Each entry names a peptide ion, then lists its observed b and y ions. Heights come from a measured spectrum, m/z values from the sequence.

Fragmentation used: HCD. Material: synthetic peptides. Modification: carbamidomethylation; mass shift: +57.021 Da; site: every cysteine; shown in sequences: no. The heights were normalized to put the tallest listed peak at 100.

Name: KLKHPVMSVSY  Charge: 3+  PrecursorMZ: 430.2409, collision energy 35
-----
* productMz 182.081; int 100; id y_1
* productMz 242.186; int 3; id b_2
* productMz 269.113; int 29; id y_2
* productMz 302.700; int 1; id b_5++
* productMz 352.234; int 5; id b_6++
* productMz 370.281; int 2; id b_3
* productMz 417.755; int 5; id b_7++
* productMz 461.271; int 13; id b_8++
* productMz 507.340; int 4; id b_4
* productMz 510.805; int 4; id b_9++
* productMz 554.321; int 2; id b_10++
* productMz 703.461; int 2; id b_6
* productMz 921.534; int 3; id b_8
-----

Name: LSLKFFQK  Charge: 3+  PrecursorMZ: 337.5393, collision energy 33
-----
* productMz 147.113; int 46; id y_1
* productMz 201.123; int 22; id b_2
* productMz 275.171; int 45; id y_2
* productMz 285.158; int 2; id y_4++
* productMz 349.205; int 18; id y_5++
* productMz 405.747; int 6; id y_6++
* productMz 422.240; int 74; id y_3
* productMz 449.263; int 7; id y_7++
* productMz 569.308; int 100; id y_4
* productMz 697.403; int 60; id y_5
* productMz 810.487; int 2; id y_6
-----

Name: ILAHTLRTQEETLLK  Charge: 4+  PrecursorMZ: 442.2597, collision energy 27
-----
* productMz 147.113; int 12; id y_1
* productMz 187.144; int 1; id y_3++
* productMz 218.139; int 1; id b_4++
* productMz 227.175; int 4; id b_2
* productMz 260.197; int 5; id y_2
* productMz 373.281; int 2; id y_3
* productMz 474.329; int 5; id y_4
* productMz 490.275; int 46; id y_12+++
* productMz 513.954; int 41; id y_13+++
* productMz 540.642; int 1; id b_14+++
* productMz 551.649; int 100; id y_14+++
* productMz 559.314; int 2; id y_9++
* productMz 582.330; int 4; id b_10++
* productMz 603.371; int 1; id y_5
* productMz 615.856; int 7; id y_10++
* productMz 646.852; int 2; id b_11++
* productMz 666.380; int 29; id y_11++
* productMz 697.375; int 8; id b_12++
* productMz 734.910; int 9; id y_12++
* productMz 753.917; int 2; id b_13++
* productMz 770.428; int 3; id y_13++
-----

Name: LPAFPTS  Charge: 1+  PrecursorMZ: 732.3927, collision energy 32
-----
* productMz 207.098; int 9; id y_2
* productMz 211.144; int 27; id b_2
* productMz 282.181; int 73; id b_3
* productMz 304.150; int 100; id y_3
* productMz 429.250; int 48; id b_4
* productMz 451.219; int 30; id y_4
* productMz 526.302; int 3; id b_5
* productMz 619.309; int 18; id y_6
* productMz 627.350; int 3; id b_6
-----

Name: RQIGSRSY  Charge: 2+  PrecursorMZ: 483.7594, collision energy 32
-----
* productMz 182.081; int 51; id y_1
* productMz 228.140; int 2; id b_4++
* productMz 269.113; int 52; id y_2
* productMz 285.138; int 2; id y_5++
* productMz 285.167; int 18; id b_2
* productMz 349.706; int 100; id b_6++
* productMz 393.222; int 48; id b_7++
* productMz 398.251; int 29; id b_3
* productMz 425.214; int 3; id y_3
* productMz 455.272; int 19; id b_4
* productMz 512.246; int 3; id y_4
* productMz 542.305; int 32; id b_5
* productMz 569.268; int 32; id y_5
* productMz 682.352; int 58; id y_6
* productMz 698.406; int 1; id b_6
* productMz 810.410; int 63; id y_7
-----

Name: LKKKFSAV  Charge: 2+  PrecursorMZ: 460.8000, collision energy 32
-----
* productMz 118.086; int 18; id y_1
* productMz 189.123; int 12; id y_2
* productMz 242.186; int 13; id b_2
* productMz 366.742; int 4; id b_6++
* productMz 402.261; int 20; id b_7++
* productMz 404.258; int 49; id y_7++
* productMz 423.224; int 5; id y_4
* productMz 551.319; int 24; id y_5
* productMz 645.445; int 5; id b_5
* productMz 679.414; int 100; id y_6
* productMz 732.477; int 5; id b_6
* productMz 803.514; int 10; id b_7
* productMz 807.509; int 28; id y_7
-----

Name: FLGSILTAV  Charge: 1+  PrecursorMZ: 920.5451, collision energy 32
-----
* productMz 189.123; int 18; id y_2
* productMz 261.160; int 98; id b_2
* productMz 290.171; int 14; id y_3
* productMz 318.181; int 49; id b_3
* productMz 403.255; int 14; id y_4
* productMz 405.213; int 100; id b_4
* productMz 516.339; int 5; id y_5
* productMz 518.297; int 61; id b_5
* productMz 631.381; int 14; id b_6
* productMz 732.429; int 14; id b_7
* productMz 803.466; int 9; id b_8
-----

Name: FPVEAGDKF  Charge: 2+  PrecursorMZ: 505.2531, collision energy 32
-----
* productMz 166.086; int 18; id y_1
* productMz 245.128; int 30; id b_2
* productMz 294.181; int 17; id y_2
* productMz 344.197; int 7; id b_3
* productMz 409.208; int 6; id y_3
* productMz 422.714; int 9; id b_8++
* productMz 431.719; int 100; id y_8++
* productMz 466.230; int 12; id y_4
* productMz 473.239; int 9; id b_4
* productMz 537.267; int 30; id y_5
* productMz 544.277; int 5; id b_5
* productMz 601.298; int 3; id b_6
* productMz 666.309; int 53; id y_6
* productMz 716.325; int 13; id b_7
* productMz 765.378; int 56; id y_7
* productMz 844.420; int 6; id b_8
* productMz 862.430; int 32; id y_8
-----

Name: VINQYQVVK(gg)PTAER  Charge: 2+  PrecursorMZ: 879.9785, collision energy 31
-----
* productMz 175.119; int 8; id y_1
* productMz 213.160; int 13; id b_2
* productMz 304.162; int 4; id y_2
* productMz 327.203; int 15; id b_3
* productMz 375.199; int 4; id y_3
* productMz 455.261; int 16; id b_4
* productMz 476.246; int 3; id y_4
* productMz 573.299; int 100; id y_5
* productMz 618.325; int 11; id b_5
* productMz 652.852; int 2; id y_10++
* productMz 716.881; int 3; id y_11++
* productMz 746.383; int 11; id b_6
* productMz 773.902; int 6; id y_12++
* productMz 815.437; int 55; id y_6
* productMz 845.452; int 8; id b_7
* productMz 914.505; int 75; id y_7
* productMz 944.520; int 4; id b_8
* productMz 1013.574; int 58; id y_8
* productMz 1141.632; int 72; id y_9
* productMz 1186.658; int 3; id b_9
* productMz 1304.696; int 45; id y_10
* productMz 1432.754; int 10; id y_11
* productMz 1546.797; int 10; id y_12
-----

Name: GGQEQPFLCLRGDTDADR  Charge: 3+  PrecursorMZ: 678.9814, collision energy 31
-----
* productMz 115.050; int 4; id b_2
* productMz 175.119; int 7; id y_1
* productMz 243.109; int 10; id b_3
* productMz 361.183; int 8; id y_3
* productMz 372.151; int 9; id b_4
* productMz 500.210; int 2; id b_5
* productMz 509.749; int 1; id y_9++
* productMz 577.258; int 4; id y_5
* productMz 589.765; int 7; id y_10++
* productMz 719.841; int 6; id y_12++
* productMz 768.367; int 100; id y_13++
* productMz 832.396; int 19; id y_14++
* productMz 896.918; int 14; id y_15++
-----

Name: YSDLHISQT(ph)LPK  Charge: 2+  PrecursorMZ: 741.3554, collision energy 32
-----
* productMz 147.113; int 14; id y_1
* productMz 244.166; int 100; id y_2
* productMz 251.103; int 6; id b_2
* productMz 357.250; int 10; id y_3
* productMz 366.130; int 35; id b_3
* productMz 502.252; int 5; id y_8++
* productMz 616.273; int 42; id b_5
* productMz 729.357; int 27; id b_6
* productMz 753.354; int 10; id y_6
* productMz 816.389; int 8; id b_7
* productMz 866.438; int 16; id y_7
* productMz 944.447; int 13; id b_8
* productMz 1003.497; int 8; id y_8
-----

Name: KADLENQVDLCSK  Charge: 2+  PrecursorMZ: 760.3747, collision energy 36
-----
* productMz 147.113; int 27; id y_1
* productMz 200.139; int 18; id b_2
* productMz 234.145; int 72; id y_2
* productMz 315.166; int 36; id b_3
* productMz 394.175; int 100; id y_3
* productMz 428.250; int 17; id b_4
* productMz 507.260; int 77; id y_4
* productMz 557.293; int 26; id b_5
* productMz 622.286; int 69; id y_5
* productMz 671.336; int 18; id b_6
* productMz 721.355; int 37; id y_6
* productMz 799.394; int 19; id b_7
* productMz 849.413; int 17; id y_7
* productMz 898.463; int 15; id b_8
* productMz 963.456; int 42; id y_8
* productMz 1013.490; int 53; id b_9
* productMz 1092.499; int 27; id y_9
* productMz 1126.574; int 12; id b_10
* productMz 1205.583; int 14; id y_10
* productMz 1320.610; int 17; id y_11
* productMz 1391.647; int 14; id y_12
-----

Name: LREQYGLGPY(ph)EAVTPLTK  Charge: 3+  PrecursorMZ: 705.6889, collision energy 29
-----
* productMz 147.113; int 4; id y_1
* productMz 248.160; int 8; id y_2
* productMz 270.192; int 1; id b_2
* productMz 458.297; int 23; id y_4
* productMz 527.294; int 4; id b_4
* productMz 559.345; int 17; id y_5
* productMz 599.791; int 100; id y_10++
* productMz 628.302; int 54; id y_11++
* productMz 629.287; int 8; id b_10++
* productMz 658.413; int 11; id y_6
* productMz 684.844; int 2; id y_12++
* productMz 690.357; int 6; id b_5
* productMz 693.808; int 2; id b_11++
* productMz 729.327; int 2; id b_12++
* productMz 729.451; int 12; id y_7
* productMz 747.378; int 14; id b_6
* productMz 858.493; int 8; id y_8
* productMz 860.462; int 48; id b_7
* productMz 917.484; int 62; id b_8
* productMz 1101.523; int 5; id y_9
* productMz 1198.576; int 9; id y_10
* productMz 1255.597; int 4; id y_11
-----

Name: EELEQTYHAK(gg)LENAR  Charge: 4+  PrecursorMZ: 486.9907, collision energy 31
-----
* productMz 175.119; int 29; id y_1
* productMz 246.156; int 12; id y_2
* productMz 259.092; int 17; id b_2
* productMz 360.199; int 47; id y_3
* productMz 439.562; int 9; id y_10+++
* productMz 458.254; int 23; id y_7++
* productMz 482.248; int 13; id y_11+++
* productMz 489.242; int 62; id y_4
* productMz 525.262; int 14; id y_12+++
* productMz 526.783; int 60; id y_8++
* productMz 602.326; int 71; id y_5
* productMz 608.315; int 53; id y_9++
* productMz 658.839; int 100; id y_10++
* productMz 722.868; int 40; id y_11++
* productMz 787.390; int 36; id y_12++
* productMz 844.464; int 16; id y_6
* productMz 915.501; int 22; id y_7
-----